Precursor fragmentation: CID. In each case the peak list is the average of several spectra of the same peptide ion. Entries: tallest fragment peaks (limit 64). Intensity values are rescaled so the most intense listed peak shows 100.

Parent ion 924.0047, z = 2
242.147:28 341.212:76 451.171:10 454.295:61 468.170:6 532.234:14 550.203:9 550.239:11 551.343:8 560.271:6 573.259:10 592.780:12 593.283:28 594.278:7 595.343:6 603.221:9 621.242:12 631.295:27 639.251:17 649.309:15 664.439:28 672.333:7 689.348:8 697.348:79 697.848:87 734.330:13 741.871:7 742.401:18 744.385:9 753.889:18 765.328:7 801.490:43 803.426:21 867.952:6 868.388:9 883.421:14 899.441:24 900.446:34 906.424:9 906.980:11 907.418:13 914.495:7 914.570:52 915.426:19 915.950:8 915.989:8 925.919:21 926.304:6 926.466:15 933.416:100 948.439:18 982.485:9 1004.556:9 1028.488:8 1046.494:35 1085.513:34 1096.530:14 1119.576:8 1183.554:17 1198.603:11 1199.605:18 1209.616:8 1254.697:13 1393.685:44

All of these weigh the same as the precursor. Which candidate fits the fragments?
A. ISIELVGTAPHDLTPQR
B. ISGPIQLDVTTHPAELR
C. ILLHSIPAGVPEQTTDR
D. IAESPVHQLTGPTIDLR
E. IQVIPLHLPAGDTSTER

E, that is, IQVIPLHLPAGDTSTER. Tally of matched b and y ions: 0 for A, 0 for B, 0 for C, 0 for D and 17 for E.

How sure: 0.99
What each peak is: 242.147 = b2, 341.212 = b3, 454.295 = b4, 551.343 = b5, 593.283 = y5, 594.278 = y5 M+1, 664.439 = b6, 697.348 = y13^2, 697.848 = y13^2 M+1, 753.889 = y14^2, 765.328 = y7, 801.490 = b7, 803.426 = y15^2, 914.570 = b8, 933.416 = y9, 1028.488 = y10-18, 1046.494 = y10, 1183.554 = y11, 1254.697 = b12, 1393.685 = y13